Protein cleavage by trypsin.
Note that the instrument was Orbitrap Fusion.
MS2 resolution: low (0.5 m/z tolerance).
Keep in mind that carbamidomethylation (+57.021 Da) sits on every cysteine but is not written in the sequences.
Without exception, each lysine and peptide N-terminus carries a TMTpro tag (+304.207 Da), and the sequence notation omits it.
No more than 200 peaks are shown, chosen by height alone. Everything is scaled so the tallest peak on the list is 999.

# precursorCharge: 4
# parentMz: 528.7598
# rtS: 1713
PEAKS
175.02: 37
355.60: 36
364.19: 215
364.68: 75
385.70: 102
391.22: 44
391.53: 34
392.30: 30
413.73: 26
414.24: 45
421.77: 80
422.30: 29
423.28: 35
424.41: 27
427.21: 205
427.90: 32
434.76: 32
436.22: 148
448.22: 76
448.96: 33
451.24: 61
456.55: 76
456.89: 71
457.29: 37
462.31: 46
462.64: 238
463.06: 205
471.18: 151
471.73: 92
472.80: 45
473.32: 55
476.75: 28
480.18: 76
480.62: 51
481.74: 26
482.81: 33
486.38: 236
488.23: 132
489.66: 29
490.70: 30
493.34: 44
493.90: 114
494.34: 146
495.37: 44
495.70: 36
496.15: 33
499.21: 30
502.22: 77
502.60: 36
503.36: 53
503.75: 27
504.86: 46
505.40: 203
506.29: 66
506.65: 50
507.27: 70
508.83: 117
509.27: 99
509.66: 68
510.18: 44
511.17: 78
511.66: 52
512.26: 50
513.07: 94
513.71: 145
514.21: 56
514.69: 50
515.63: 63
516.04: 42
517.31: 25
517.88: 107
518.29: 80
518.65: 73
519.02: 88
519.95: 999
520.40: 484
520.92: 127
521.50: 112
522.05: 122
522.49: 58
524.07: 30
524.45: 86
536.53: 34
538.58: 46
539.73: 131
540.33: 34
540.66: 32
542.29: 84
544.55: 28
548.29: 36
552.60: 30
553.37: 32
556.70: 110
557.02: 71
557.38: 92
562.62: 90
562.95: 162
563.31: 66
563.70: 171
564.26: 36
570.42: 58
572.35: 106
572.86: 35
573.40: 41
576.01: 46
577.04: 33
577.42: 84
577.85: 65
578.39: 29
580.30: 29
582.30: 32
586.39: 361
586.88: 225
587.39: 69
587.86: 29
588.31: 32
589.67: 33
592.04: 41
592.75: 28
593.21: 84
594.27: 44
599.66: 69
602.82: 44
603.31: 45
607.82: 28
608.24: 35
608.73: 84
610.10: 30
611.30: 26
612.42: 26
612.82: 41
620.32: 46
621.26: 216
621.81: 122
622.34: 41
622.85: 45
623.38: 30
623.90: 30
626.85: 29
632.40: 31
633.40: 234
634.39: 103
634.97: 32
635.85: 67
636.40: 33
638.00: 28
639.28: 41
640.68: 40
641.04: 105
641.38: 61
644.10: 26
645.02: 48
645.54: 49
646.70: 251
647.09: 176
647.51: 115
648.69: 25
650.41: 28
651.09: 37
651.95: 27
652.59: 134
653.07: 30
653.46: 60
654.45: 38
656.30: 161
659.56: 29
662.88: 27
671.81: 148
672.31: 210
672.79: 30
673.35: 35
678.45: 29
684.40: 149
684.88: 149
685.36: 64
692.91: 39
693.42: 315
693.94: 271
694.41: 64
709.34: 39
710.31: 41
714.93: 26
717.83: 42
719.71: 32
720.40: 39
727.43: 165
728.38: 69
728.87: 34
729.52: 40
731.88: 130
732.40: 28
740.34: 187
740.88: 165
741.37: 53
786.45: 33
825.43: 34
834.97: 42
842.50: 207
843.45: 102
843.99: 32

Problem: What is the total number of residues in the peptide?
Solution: Its length is 15 residues.

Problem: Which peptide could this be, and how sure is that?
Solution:
1) SIQHTYHVDANDHDR - 0.99

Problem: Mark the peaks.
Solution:
427.21	y3
542.29	y4
656.30	y5
727.43	y6
471.18	y8++
539.73	y9++
621.26	y10++
671.81	y11++
740.34	y12++
505.40	b2
633.40	b3
517.88	b6++
586.39	b7++
693.42	b9++
506.29	b2 isotope
634.39	b3 isotope
728.38	y6 isotope